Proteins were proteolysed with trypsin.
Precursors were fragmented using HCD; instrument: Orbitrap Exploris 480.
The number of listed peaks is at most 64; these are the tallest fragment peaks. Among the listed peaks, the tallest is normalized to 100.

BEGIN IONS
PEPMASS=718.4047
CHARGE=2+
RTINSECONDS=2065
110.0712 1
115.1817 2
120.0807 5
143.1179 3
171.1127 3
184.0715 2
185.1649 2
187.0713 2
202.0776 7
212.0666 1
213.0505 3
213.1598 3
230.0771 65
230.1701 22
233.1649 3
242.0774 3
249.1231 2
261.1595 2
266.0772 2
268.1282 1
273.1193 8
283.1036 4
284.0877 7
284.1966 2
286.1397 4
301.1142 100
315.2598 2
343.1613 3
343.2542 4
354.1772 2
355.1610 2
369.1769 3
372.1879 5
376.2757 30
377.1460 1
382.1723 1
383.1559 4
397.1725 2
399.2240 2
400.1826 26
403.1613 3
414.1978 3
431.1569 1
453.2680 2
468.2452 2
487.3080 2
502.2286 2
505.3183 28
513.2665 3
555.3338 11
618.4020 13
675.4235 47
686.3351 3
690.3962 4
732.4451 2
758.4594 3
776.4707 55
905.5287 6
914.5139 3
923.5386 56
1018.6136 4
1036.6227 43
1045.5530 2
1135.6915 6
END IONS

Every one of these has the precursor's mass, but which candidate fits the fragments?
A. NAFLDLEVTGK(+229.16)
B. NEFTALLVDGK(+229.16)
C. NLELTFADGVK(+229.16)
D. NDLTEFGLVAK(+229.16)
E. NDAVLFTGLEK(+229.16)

Choose E, NDAVLFTGLEK(+229.16).

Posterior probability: 99%
Annotated peaks:
301.1142	b3+
230.0771	b2+
923.5386	y6+
776.4707	y5+
675.4235	y4+
1036.6227	y7+
376.2757	y1+
505.3183	y2+
400.1826	b4+
230.1701	whole tag
618.4020	y3+
273.1193	a3+
284.0877	b3-NH3+
1135.6915	y8+
905.5287	y6-H2O+
120.0807	imm(F)
372.1879	a4+
1018.6136	y7-H2O+
286.1397	DAV internal
283.1036	b3-H2O+
383.1559	b4-NH3+
171.1127	AV internal
758.4594	y5-H2O+
233.1649	LF-CO internal
513.2665	b5+
213.0505	b2-NH3+
143.1179	AV-CO internal
213.1598	VL internal
284.1966	AVL internal
261.1595	LF internal
249.1231	FT internal
487.3080	y2-H2O+
185.1649	VL-CO internal
187.0713	DA internal
399.2240	DAVL internal
453.2680	y6-H2O++
212.0666	b2-H2O+
382.1723	b4-H2O+